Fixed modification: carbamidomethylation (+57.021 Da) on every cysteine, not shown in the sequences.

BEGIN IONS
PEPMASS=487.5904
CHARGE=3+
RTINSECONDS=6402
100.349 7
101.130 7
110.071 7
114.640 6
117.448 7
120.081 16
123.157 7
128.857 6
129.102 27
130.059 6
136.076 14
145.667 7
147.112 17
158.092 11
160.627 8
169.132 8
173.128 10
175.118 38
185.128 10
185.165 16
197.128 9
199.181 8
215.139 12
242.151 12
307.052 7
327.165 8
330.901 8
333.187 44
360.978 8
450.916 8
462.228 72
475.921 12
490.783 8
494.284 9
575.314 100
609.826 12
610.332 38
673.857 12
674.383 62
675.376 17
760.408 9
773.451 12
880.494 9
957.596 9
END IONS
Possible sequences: {"GSVDDLTVVLESAR": "fairly high, 90%"}
Modified residues: none | Molecular formula: C61H105N17O24 | Calculated monoisotopic mass: 1459.7518 Da | Error: -1.7 ppm | Matched intensity: 49% | Bonds covered: 6 of 13 | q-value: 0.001 | From protein: URB2 ribosome biogenesis 2 homolog (S. cerevisiae) (Urb2, E9Q7L1) | Residues: 1413-1426 | Taxon: Mus musculus | Stretches of unproven order: G1-T7, S12-A13
Fragment assignments:
y1-NH3: 158.09
y1: 175.12
int LT-H2O: 197.13
int LT: 215.14
y3: 333.19
y4: 462.23
y5: 575.31
y6: 674.38
y7: 773.45

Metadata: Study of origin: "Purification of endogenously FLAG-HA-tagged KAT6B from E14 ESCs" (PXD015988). Taxon: Mus musculus. The digestion used trypsin. Instrument: Orbitrap Fusion Lumos, HCD.